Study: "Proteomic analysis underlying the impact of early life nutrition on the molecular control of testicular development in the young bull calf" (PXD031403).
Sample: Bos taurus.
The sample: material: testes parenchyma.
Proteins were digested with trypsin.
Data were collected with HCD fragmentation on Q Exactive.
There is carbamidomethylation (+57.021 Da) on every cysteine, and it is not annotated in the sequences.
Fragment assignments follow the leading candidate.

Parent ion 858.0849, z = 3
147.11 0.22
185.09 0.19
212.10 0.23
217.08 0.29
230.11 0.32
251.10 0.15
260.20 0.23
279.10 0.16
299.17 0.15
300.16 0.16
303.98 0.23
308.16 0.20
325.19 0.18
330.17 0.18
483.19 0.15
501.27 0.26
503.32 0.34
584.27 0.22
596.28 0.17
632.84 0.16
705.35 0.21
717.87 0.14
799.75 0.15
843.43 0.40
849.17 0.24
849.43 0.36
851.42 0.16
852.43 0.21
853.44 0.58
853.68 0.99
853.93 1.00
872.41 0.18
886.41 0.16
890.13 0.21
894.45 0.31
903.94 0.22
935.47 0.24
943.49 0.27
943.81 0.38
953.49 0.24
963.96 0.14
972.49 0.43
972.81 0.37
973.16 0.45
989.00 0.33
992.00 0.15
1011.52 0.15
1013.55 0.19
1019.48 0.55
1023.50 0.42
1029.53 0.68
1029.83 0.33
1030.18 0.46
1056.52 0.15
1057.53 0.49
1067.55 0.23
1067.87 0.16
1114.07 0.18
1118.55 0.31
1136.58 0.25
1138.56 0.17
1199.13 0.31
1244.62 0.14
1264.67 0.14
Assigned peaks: 147.11 is y(1) +K, 843.43 is y(7), 1013.55 is y(9) +GL, 1244.62 is y(11) +CA, 972.49 is y(19)++, 217.08 is b(2) +SE, 330.17 is b(3) +I, 872.41 is b(8), 1067.55 is y(10)-NH3, 963.96 is y(19)-NH3++, 852.43 is parent-NH3+++
Plausible peptides:
1) SEIADIQDGAGSLACAGLPHDLSFK (0.90)
Elemental formula: C110H174N30O39S | Calculated mass: 2571.2275 Da | Matched intensity: 15% | Protein's organism: Bos taurus
Looks chimeric with: DYFGLVFQENPEQK (2+, m/z 857.41): 279.10 is b(2), 483.19 is b(4), 501.27 is y(4), 596.28 is b(5), 1019.48 is y(8), 1118.55 is y(9)